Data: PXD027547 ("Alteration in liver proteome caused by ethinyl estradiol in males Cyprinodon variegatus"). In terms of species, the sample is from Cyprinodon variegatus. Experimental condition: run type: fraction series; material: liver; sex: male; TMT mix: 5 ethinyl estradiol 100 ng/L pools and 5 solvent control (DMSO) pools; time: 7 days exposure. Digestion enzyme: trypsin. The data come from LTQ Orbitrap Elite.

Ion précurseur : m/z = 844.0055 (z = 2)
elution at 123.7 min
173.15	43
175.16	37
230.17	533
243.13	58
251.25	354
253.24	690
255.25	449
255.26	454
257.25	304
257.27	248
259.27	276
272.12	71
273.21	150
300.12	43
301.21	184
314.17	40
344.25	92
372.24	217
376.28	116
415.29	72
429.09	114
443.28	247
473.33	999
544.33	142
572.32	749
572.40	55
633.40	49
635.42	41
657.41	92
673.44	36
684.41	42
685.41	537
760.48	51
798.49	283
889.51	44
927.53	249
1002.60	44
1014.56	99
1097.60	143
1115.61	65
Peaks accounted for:
473.33: y2
572.32: b4
685.41: b5
230.17: intact tag
798.49: b6
927.53: b7
443.28: b3
372.24: b2
301.21: b1
273.21: a1
1097.60: b9-18
544.33: a4
376.28: y1
1014.56: b8
344.25: a2
657.41: a5
415.29: a3
272.12: int(AAE)
1115.61: b9
243.13: int(EI)
572.40: y3
760.48: y5
889.51: y6
1002.60: y7
314.17: int(AEI)
673.44: y4
Best match: [TMT6plex]-AAAEIIESTVPK[TMT6plex], near certain
PTMs: a TMT 6/10/11-plex tag on the N-terminus and a TMT 6/10/11-plex tag on K12
Elemental formula: C70[13C]8H133N15[15N]2O23
Monoisotopic mass: 1685.9969 Da
Share of listed intensity explained: 63%
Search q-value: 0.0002
Taxon: Cyprinodon variegatus
Measured neutral mass: 1685.996 Da
Order not shown by the fragments: none